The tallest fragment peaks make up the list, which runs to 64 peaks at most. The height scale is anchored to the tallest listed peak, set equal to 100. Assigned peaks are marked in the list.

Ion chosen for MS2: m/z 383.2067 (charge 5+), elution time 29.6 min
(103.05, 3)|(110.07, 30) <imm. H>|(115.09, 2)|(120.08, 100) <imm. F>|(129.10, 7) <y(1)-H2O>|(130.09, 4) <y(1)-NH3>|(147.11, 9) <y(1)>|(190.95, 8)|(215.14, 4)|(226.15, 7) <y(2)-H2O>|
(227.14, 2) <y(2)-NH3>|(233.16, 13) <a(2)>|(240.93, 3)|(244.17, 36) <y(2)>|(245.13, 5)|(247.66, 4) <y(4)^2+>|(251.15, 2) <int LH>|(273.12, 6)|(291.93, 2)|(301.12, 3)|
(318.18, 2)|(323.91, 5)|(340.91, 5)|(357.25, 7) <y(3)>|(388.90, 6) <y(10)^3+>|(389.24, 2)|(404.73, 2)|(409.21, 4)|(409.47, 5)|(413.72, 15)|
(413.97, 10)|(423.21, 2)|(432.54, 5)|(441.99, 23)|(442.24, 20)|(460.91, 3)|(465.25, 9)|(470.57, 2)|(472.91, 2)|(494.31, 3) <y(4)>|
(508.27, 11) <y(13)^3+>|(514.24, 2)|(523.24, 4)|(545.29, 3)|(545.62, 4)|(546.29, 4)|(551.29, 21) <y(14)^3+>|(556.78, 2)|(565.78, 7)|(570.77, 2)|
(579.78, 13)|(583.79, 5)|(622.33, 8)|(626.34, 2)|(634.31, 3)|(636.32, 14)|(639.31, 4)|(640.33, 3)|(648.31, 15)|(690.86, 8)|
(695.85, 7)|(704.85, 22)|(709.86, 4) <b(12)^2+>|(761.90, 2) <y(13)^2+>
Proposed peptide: FLENEDRRSASLHLPK
Match confidence: 90%
Runners-up: none found
Formula: C83H134N26O26 | Calculated monoisotopic mass: 1910.9963 Da | Precursor mass error: +0.4 ppm | Intensity explained: 48% | Protein: Alpha-1-antitrypsin (SERPINA1, P01009) | Protein positions: 299-314 | Observed mass: 1910.997 Da

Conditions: Source organism: Homo sapiens. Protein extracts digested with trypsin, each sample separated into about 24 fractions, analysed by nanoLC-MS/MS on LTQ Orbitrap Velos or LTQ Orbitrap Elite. Digestion: trypsin. Dissociation method: HCD.